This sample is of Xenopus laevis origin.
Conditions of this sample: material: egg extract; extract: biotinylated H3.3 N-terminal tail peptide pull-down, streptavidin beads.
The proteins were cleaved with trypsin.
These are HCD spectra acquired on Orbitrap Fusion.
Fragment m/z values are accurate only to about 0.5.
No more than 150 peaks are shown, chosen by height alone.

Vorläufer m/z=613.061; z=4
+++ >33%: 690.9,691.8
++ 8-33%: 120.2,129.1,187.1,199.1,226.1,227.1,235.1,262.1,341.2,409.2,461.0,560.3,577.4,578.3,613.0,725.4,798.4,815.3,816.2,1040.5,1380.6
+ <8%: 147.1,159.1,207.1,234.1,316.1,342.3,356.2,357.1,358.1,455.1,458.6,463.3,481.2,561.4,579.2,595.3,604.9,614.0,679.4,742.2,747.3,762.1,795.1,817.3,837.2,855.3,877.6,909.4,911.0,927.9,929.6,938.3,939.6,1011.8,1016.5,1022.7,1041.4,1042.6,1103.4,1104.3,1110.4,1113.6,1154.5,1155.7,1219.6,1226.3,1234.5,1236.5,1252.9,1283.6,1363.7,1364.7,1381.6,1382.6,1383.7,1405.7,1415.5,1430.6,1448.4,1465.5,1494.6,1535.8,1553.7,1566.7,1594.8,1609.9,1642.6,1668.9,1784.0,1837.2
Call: FSVFNFLTIPENPKPHESSMK
How sure: firm
Theoretical neutral mass: 2448.2148 Da; Matched intensity: 48%; Cleavages seen: 12 of 20; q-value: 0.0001; Residues the ladder does not order: F1-S2, V3-F4, P13-K14, P15-M20
Identified fragments: 690.9 (y12++) | 461.0 (y12+++) | 815.3 (y7+) | 1040.5 (y9+) | 577.4 (b5-H2O+ or y10++) | 129.1 (y1-H2O+) | 798.4 (y14++ or y7-NH3+) | 235.1 (b2+) | 816.2 (y7+ M+1) | 1380.6 (y12+) | 595.3 (b5+) | 316.1 (b3-H2O+) | 147.1 (y1+) | 207.1 (a2+) | 742.2 (b6+) | 1041.4 (y9+ M+1) | 747.3 (y13++) | 1381.6 (y12+ M+1) | 855.3 (b7+) | 481.2 (b4+) | 1154.5 (y10+) | 927.9 (y16++) | 1283.6 (y11+) | 1155.7 (y10+ M+1) | 1594.8 (y14+)